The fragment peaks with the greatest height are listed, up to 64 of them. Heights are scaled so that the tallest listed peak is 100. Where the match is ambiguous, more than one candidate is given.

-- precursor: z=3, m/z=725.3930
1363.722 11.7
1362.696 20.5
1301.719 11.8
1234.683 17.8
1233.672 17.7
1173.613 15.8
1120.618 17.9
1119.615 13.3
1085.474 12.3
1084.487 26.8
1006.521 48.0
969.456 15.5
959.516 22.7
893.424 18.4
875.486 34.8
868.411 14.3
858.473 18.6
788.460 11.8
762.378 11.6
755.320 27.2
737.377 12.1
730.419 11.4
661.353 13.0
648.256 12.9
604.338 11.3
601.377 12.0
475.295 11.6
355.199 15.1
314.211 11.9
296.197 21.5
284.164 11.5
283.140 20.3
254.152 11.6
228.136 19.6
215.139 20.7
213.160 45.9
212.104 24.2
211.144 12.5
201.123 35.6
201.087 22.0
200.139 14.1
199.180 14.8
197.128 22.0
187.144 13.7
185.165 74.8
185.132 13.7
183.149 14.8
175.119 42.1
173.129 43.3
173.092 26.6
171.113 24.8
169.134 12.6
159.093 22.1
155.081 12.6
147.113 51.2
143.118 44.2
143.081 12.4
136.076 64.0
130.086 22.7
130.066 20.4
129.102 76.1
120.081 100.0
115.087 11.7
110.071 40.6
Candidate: VLTVTAVQENLMSALEEAKK
Posterior probability: 99%
Formula: C94H164N24O32S; Monoisotopic mass: 2173.1664 Da; Mass error: -4.3 ppm; Intensity explained: 35%; Bond coverage: 11 of 19; Protein: Trifunctional purine biosynthetic protein adenosine-3 (GART, G1SKK0); Residues the ladder does not order: V1-L2, V4-Q8, A14-L15, E17-K19
Fragment matches:
* 129.102 = y1-H2O
* 185.165 = a2
* 147.113 = y1
* 1006.521 = y9
* 213.160 = b2
* 875.486 = y8
* 130.086 = y1-NH3
* 296.197 = b3-H2O
* 1362.696 = y12
* 858.473 = y8-NH3
* 1120.618 = y10 iso1
* 1234.683 = y11 iso1
* 1233.672 = y11
* 1119.615 = y10
* 737.377 = y13-NH3 2+
* 314.211 = b3
* 788.460 = y7
* 475.295 = y4
* 604.338 = y5
Likely co-fragmented peptide: GLVSSDELAKDVTGAEALLER (3+), giving b2 171.113, y1 175.119, y6 730.419, y9 959.516, y11 1173.613, y12 1301.719

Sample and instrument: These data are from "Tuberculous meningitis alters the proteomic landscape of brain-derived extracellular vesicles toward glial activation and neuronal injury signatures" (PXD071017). Organism(s): Oryctolagus cuniculus. Experimental condition: material: brain-derived extracellular vesicles. Peptides were generated by digestion with trypsin. Mass spectrometer: Orbitrap Exploris 240.